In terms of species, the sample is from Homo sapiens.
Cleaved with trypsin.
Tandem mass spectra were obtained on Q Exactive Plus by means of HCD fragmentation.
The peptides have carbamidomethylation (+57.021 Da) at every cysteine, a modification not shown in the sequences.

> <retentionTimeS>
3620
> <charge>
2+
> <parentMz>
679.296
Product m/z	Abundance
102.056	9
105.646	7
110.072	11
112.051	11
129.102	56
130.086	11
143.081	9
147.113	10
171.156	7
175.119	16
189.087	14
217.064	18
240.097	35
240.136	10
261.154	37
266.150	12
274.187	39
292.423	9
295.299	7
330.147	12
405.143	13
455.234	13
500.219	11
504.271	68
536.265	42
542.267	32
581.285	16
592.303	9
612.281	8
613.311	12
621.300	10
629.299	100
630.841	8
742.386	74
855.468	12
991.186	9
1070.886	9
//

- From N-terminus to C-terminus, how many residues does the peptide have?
  The peptide is 12 residues long.

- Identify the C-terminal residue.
  Lysine, written K.

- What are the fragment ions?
  y1: 147.113
y2: 261.154
y4: 455.234
y5: 542.267
y6: 629.299
y7: 742.386
y8: 855.468
b2: 189.087
y1-H2O: 129.102
y1-NH3: 130.086
y10-H3PO4++: 536.265
b4-H3PO4: 405.143
imm(H): 110.072

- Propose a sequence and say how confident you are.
  STS[+79.9663]M[+15.9949]LISSGHNK
Estimated confidence: confident, 99%

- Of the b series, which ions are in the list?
  b2.

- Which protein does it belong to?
  DmX-like protein 1 (DMXL1, Q9Y485), residues 572 to 583.

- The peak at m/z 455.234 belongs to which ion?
  You are looking at y4 at m/z 455.234, which corresponds to the last 4 residues (GHNK), charge 1+.